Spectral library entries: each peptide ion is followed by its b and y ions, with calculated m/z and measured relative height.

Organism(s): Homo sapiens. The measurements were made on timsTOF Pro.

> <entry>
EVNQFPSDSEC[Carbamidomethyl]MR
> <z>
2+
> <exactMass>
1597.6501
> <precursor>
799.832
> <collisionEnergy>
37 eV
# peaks
1128.44; 100 = y9
981.38; 84 = y8
884.32; 86 = y7
797.29; 51 = y6
471.22; 89 = b4

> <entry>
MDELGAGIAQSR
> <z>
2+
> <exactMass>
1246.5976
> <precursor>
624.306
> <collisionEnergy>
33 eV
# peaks
1116.56; 14 = y11
1001.54; 18 = y10
872.49; 8 = y9
759.41; 100 = y8
702.39; 19 = y7
631.35; 41 = y6
574.33; 49 = y5
461.25; 32 = y4
390.21; 34 = y3
376.12; 41 = b3
247.07; 58 = b2

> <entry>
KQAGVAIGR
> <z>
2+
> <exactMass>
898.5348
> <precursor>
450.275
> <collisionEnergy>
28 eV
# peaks
771.45; 22 = y8
643.39; 63 = y7
572.35; 100 = y6
515.33; 37 = y5
416.26; 38 = y4
345.22; 32 = y3

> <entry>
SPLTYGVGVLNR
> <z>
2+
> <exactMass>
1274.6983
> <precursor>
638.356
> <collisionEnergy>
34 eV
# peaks
978.54; 38 = y9
877.49; 100 = y8
775.40; 48 = b8
714.43; 41 = y7
657.40; 36 = y6
619.31; 56 = b6
558.34; 57 = y5
402.25; 44 = y3
399.22; 55 = b4

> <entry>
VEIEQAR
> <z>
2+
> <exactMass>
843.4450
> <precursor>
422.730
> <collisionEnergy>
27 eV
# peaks
745.38; 32 = y6
616.34; 100 = y5
503.26; 22 = y4
471.24; 32 = b4
374.21; 42 = y3
342.20; 38 = b3
246.16; 48 = y2

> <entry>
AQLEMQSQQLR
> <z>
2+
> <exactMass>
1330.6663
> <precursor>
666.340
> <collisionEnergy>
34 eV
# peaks
1132.58; 63 = y9
1019.49; 77 = y8
890.45; 96 = y7
759.41; 78 = y6
544.32; 81 = y4
200.10; 100 = b2

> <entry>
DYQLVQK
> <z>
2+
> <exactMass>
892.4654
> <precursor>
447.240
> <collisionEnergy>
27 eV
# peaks
778.45; 34 = y6
747.37; 36 = b6
615.38; 100 = y5
520.24; 54 = b4
487.32; 67 = y4
407.16; 95 = b3
374.24; 98 = y3
275.17; 65 = y2

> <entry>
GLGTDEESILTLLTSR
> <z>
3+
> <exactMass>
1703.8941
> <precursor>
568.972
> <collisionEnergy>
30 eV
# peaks
1003.61; 58 = y9
902.41; 81 = b9
803.50; 53 = y7
789.33; 53 = b8
690.41; 100 = y6
589.37; 50 = y5
476.28; 96 = y4
363.20; 85 = y3

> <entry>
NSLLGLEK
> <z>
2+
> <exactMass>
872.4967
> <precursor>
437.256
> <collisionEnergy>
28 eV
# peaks
759.46; 31 = y7
672.43; 26 = y6
598.36; 26 = b6
559.34; 33 = y5
446.26; 100 = y4
389.24; 44 = y3
276.16; 52 = y2

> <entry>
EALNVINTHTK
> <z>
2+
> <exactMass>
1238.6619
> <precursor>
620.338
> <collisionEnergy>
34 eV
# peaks
1039.59; 54 = y9
926.51; 100 = y8
812.46; 34 = y7
713.39; 95 = y6
640.37; 86 = b6
600.31; 91 = y5
527.28; 56 = b5
486.27; 90 = y4
385.22; 86 = y3